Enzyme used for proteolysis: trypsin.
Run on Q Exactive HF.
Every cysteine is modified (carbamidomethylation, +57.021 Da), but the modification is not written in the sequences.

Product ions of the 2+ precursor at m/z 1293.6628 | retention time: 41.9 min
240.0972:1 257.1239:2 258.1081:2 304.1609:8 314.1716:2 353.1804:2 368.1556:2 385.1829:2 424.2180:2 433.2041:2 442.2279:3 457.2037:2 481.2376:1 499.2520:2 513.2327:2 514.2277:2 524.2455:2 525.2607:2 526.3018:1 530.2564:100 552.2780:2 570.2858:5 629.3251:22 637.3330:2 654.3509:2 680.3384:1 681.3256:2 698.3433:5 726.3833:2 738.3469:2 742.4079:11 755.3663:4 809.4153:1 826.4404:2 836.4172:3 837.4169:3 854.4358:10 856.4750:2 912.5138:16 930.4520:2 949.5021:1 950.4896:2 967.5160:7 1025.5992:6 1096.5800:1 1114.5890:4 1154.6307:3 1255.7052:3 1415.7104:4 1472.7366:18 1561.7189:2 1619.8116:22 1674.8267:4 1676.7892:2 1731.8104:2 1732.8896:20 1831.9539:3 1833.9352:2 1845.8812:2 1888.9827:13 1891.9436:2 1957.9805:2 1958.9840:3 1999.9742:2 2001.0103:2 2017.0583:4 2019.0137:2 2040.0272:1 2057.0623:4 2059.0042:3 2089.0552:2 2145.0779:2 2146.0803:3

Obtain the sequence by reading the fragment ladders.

The neutral mass is 2585.311 Da for the 2+ precursor at m/z 1293.6628.

For the y series, read from the C-terminus and start from water plus a proton (19.018):
y2 304.1609: +285.1431 = tentatively E + R, or V + W, order unknown
y3 433.2041: +129.0432 = E
y4 530.2564: +97.0523 = P
y5 629.3251: +99.0687 = V
y6 742.4079: +113.0828 = L/I
y8 912.5138: +170.1059 = tentatively A + V, or G + L/I, order unknown
y9 1025.5992: +113.0854 = L/I
y10 1154.6307: +129.0315 = E
y12 1415.7104: +261.0797 = tentatively C(+57.02) + T, or M(+15.99) + N, order unknown
y13 1472.7366: +57.0262 = G
y14 1619.8116: +147.0750 = F
y15 1732.8896: +113.0780 = L/I
y16 1831.9539: +99.0643 = V
y17 1888.9827: +57.0288 = G
y18 2017.0583: +128.0756 = Q
Delta mass, final y ion to intact peptide (MH+): 569.26 = a stretch of undetermined residues

From the N-terminus, the b series, with one proton (1.007) as its origin:
b 314.1716: +313.1643 = a stretch of undetermined residues
b 442.2279: +128.0563 = Q
b 499.2520: +57.0241 = G
b 570.2858: +71.0338 = A
b 698.3433: +128.0575 = Q
b 755.3663: +57.0230 = G
b 854.4358: +99.0695 = V
b 967.5160: +113.0802 = L/I
b 1114.5890: +147.0730 = F
b 1561.7189: +447.1299 = a stretch of undetermined residues
b 1731.8104: +170.0915 = tentatively A + V, or G + L/I, order unknown
b 1957.9805: +226.1701 = a mass that would fit L/I + L/I
b 2057.0623: +99.0818 = V

Across the two ladders, b 1731.8104 to the complement of y 912.5138: 57.00 = G
Across the two ladders, b 1731.8104 to the complement of y 742.4079: 113.11 = L/I

That gives {313.1643}QGAQGVLFG{261.0797}ELGLLVPE{285.1431}; these steps do not settle the rest. Any L could be I.

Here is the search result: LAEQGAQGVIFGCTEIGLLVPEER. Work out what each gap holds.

LAE accounts for the 313.1643 gap (calc. 313.164).
C[Carbamidomethyl]T accounts for the 261.0797 gap (calc. 261.078).
ER accounts for the 285.1431 gap (calc. 285.144).
The whole peptide comes to 2585.316 Da, against 2585.311 measured.

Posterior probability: 99%
What each peak is:
240.0972 internal EQ-H2O
257.1239 internal QGA
258.1081 internal EQ
304.1609 y(2)
314.1716 b(3)
385.1829 internal QGAQ
424.2180 b(4)-H2O
433.2041 y(3)
442.2279 b(4)
481.2376 b(5)-H2O
499.2520 b(5)
513.2327 y(4)-NH3
530.2564 y(4)
552.2780 b(6)-H2O
570.2858 b(6)
629.3251 y(5)
680.3384 b(7)-H2O
681.3256 b(7)-NH3
698.3433 b(7)
738.3469 b(8)-NH3
742.4079 y(6)
755.3663 b(8)
826.4404 a(9)
836.4172 b(9)-H2O
837.4169 b(9)-NH3
854.4358 b(9)
912.5138 y(8)
949.5021 b(10)-H2O
950.4896 b(10)-NH3
967.5160 b(10)
1025.5992 y(9)
1096.5800 b(11)-H2O
1114.5890 b(11)
1154.6307 y(10)
1255.7052 y(11)
1415.7104 y(12)
1472.7366 y(13)
1561.7189 b(15)
1619.8116 y(14)
1674.8267 b(16)
1731.8104 b(17)
1732.8896 y(15)
1831.9539 y(16)
1888.9827 y(17)
1957.9805 b(19)
1958.9840 b(19) 13C
2017.0583 y(18)
2040.0272 b(20)-NH3
2057.0623 b(20)
2145.0779 y(20)
2146.0803 y(20) 13C